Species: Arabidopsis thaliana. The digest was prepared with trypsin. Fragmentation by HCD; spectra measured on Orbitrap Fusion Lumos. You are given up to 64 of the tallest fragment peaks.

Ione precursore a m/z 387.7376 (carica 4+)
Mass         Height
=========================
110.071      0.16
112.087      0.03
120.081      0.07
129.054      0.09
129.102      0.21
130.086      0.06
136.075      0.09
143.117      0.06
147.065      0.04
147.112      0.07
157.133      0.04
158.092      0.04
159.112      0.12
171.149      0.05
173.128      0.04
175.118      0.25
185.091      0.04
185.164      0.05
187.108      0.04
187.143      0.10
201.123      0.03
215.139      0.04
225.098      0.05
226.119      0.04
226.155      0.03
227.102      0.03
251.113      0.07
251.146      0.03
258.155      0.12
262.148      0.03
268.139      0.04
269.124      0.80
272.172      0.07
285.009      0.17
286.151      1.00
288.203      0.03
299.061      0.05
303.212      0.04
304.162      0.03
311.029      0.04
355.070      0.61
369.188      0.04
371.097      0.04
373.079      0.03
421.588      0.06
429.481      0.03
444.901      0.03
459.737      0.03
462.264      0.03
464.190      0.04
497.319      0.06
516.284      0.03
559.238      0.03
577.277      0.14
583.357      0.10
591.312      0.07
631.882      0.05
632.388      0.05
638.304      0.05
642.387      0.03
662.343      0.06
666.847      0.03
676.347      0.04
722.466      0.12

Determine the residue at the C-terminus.
R, that is, arginine.

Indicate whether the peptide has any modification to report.
Negative.

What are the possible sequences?
VSVPSVEKPKPKPR - 99%

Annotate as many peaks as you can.
imm. R-NH3 112.087
y_1-NH3 158.092
a_2 159.112
y_1 175.118
b_2 187.108
y_2 272.172
y_11+++ 421.588
b_9++ 462.264
y_4 497.319
y_10++ 583.357
y_11++ 631.882
y_11++ isotope 632.388
y_6 722.466

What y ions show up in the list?
y1, y2, y4, y6, y10 and y11.

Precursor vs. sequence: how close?
The m/z calculates to 387.7372, so the error is +1.1 ppm.

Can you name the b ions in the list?
b2 and b9.